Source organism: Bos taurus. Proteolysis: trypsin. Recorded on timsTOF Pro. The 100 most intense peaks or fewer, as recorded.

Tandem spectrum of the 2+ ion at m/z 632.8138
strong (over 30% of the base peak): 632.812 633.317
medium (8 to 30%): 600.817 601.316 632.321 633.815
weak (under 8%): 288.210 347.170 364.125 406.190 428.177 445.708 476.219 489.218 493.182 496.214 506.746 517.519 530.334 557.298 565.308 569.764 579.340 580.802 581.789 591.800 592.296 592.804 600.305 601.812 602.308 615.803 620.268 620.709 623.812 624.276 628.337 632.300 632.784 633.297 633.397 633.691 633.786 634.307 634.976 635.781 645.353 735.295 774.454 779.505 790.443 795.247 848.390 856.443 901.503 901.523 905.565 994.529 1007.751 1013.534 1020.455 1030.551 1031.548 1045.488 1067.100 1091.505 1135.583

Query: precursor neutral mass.
Neutral mass = 2 × (m/z − 1.00728) = 1263.613 Da.

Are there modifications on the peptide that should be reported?
Yes. Modification(s): oxidation on M2.

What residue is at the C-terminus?
Arginine, R.

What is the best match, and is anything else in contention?
SM(ox)EQKDIELR
Certainty: confident
Close rivals: none

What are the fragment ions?
* 428.177 = b4-CH4SO
* 489.218 = b8++
* 530.334 = y4
* 600.817 = p-CH4SO++
* 601.316 = p-CH4SO++ M+1
* 601.812 = p-CH4SO++ M+2
* 602.308 = p-CH4SO++ M+3
* 620.268 = b5
* 623.812 = p-H2O++
* 628.337 = y5-NH3
* 632.812 = p++
* 633.317 = p++ M+1
* 645.353 = y5
* 735.295 = b6
* 848.390 = b7
* 901.503 = y7
* 1013.534 = y8-NH3
* 1030.551 = y8
* 1031.548 = y8 M+1

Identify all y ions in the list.
y4, y5, y7 and y8.

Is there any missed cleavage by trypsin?
1, C-terminal to K5.